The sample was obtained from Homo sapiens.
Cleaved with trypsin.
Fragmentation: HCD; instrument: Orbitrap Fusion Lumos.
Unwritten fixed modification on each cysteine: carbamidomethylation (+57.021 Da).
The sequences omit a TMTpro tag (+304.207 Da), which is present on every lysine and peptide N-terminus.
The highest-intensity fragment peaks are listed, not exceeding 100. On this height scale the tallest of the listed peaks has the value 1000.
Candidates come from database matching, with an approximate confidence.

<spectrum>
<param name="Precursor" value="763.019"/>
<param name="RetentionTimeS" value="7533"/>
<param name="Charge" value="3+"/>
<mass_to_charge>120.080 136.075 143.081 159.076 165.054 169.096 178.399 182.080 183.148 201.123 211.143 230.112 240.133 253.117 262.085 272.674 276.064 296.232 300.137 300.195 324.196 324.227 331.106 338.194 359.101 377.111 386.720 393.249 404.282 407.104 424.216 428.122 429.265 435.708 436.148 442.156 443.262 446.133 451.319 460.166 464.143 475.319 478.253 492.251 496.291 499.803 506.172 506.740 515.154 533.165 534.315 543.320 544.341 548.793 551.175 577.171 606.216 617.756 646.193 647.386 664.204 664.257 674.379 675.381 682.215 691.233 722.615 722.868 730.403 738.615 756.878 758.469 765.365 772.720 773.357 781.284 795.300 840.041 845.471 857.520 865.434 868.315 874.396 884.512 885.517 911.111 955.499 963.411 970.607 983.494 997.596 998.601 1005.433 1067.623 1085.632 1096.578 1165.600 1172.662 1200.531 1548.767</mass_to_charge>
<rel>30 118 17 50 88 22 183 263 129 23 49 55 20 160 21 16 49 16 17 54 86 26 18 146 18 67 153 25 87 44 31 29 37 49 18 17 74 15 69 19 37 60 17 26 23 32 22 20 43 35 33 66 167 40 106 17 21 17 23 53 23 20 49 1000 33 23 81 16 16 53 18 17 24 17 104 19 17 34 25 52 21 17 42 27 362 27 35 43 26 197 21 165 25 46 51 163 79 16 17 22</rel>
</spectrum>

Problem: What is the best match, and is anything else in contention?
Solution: VAS(ph)MPLISSTCDMVSAAY
How sure: 0.99

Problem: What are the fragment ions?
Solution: {"136.075": "immonium Y", "143.081": "internal-AA", "159.076": "internal-SA", "182.080": "y_1", "183.148": "internal-PL-28", "201.123": "internal-IS", "211.143": "internal-PL", "230.112": "internal-SAA", "253.117": "y_2", "262.085": "internal-TC", "276.064": "internal-CD", "324.227": "internal-PLI", "359.101": "internal-TCD-18", "377.111": "internal-TCD", "404.282": "b_1", "407.104": "internal-CDM", "436.148": "internal-SSTC", "464.143": "internal-STCD", "475.319": "b_2", "506.172": "internal-CDMV", "544.341": "b_3-98", "675.381": "b_4-98", "773.357": "b_4", "885.517": "b_6-98", "955.499": "a_6", "983.494": "b_6", "998.601": "b_7-98", "1085.632": "b_8-98", "1096.578": "b_7", "1165.600": "b_8-18", "1172.662": "b_9-98", "1548.767": "b_12-98"}

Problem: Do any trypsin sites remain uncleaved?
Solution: Missed sites: 0.

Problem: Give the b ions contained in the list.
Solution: b1, b2, b4, b6 and b7.

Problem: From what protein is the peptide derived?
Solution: Perilipin-3 (PLIN3, O60664), residues 29 to 46.